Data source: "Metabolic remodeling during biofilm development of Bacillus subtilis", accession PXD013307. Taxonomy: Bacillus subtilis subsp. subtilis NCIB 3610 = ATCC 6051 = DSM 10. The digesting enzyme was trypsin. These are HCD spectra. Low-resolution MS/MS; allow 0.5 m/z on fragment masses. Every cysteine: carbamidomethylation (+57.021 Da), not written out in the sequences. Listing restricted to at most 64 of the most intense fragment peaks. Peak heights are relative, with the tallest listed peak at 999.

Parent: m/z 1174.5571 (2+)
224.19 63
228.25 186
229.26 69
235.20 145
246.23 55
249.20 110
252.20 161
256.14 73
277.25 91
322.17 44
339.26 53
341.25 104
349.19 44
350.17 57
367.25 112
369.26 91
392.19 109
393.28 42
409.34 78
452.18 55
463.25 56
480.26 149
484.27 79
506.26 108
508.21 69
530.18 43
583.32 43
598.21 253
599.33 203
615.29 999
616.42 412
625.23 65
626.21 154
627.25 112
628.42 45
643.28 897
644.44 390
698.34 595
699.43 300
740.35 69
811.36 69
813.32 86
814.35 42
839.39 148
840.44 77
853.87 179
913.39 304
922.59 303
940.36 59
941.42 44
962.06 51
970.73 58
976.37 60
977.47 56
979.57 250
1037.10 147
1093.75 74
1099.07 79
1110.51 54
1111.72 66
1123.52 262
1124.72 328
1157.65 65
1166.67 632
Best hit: YLDNHPVTGIDFYDAFAYAR (99%)
Chemical formula: C110H150N26O32 | Precursor error: +3.7 ppm | Intensity explained: 52% | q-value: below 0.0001 | Protein: Uncharacterized protein YfmG (yfmG, O34722) | Location: 290-309 | Organism: Bacillus subtilis | Observed mass: 2347.100 Da | Order not fixed by the main ion series: Y1-L2, G9-I10, A15-F16, A19-R20
Labelled peaks: 246.23: y2 | 249.20: a2 | 277.25: b2 | 392.19: b3 | 409.34: y3 | 463.25: y4-NH3 | 480.26: y4 | 506.26: b4 | 615.29: a5 | 625.23: b5-H2O | 626.21: b5-NH3 | 643.28: b5 | 644.44: b5 M+1 | 698.34: y6 | 699.43: y6 M+1 | 740.35: b6 | 811.36: a7 | 813.32: y7 | 814.35: y7 M+1 | 839.39: b7 | 840.44: b7 M+1 | 853.87: y15++ | 940.36: b8 | 941.42: b8 M+1 | 976.37: y8 | 1110.51: b10 | 1123.52: y9